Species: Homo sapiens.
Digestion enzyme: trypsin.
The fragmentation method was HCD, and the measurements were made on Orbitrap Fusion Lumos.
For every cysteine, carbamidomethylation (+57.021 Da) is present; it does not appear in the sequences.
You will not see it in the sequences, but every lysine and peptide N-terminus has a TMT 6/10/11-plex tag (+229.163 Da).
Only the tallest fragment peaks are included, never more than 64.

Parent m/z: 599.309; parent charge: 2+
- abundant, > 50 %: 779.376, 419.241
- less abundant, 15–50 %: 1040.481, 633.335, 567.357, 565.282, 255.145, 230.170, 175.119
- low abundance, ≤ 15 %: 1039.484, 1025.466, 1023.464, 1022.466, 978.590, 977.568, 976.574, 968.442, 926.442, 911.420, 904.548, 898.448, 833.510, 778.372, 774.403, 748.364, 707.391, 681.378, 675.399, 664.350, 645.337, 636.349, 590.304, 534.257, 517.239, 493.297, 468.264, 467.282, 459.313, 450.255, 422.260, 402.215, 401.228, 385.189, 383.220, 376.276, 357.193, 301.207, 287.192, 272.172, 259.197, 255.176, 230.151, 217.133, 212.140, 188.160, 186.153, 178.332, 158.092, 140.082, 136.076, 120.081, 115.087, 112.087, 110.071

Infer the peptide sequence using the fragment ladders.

The precursor sits at m/z 599.309 with charge 2+, so the neutral mass is 1196.603 Da.

y ions read from the C-terminal end; the starting point is water plus a proton (19.018):
y1 175.119: +156.101 = R
y2 272.172: +97.053 = P
y3 419.241: +147.069 = F
y5 633.335: +214.094 = a gap that fits D + V (order open)
y6 748.364: +115.029 = D
y7 911.420: +163.056 = Y
How far from the last y ion to MH+? 286.19 = G with the terminal +229.16

Reading the b ions from the N-terminus, with a proton (1.007) as the start:
b1 287.192: +286.185 = G with the terminal +229.16
b2 450.255: +163.063 = Y
b3 565.282: +115.027 = D
b4 664.350: +99.068 = V
b5 779.376: +115.026 = D
b6 926.442: +147.066 = F
From the last b ion to the whole peptide (MH+, less water): 253.16 = a gap that fits P + R (order open)

The spectrum matches GYDVDFPR, whose calculated mass is 1196.603 Da.

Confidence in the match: 0.99
Labelled peaks:
779.376	b5
419.241	y3
565.282	b3
255.145	y2-NH3
175.119	y1
633.335	y5
230.170	tag ion
926.442	b6
272.172	y2
120.081	F immonium
664.350	b4
898.448	a6
402.215	y3-NH3
287.192	b1
450.255	b2
422.260	a2
158.092	y1-NH3
401.228	y3-H2O
911.420	y7
136.076	Y immonium
590.304	p-H2O++
748.364	y6
517.239	y4-NH3
259.197	a1
112.087	R-NH3 immonium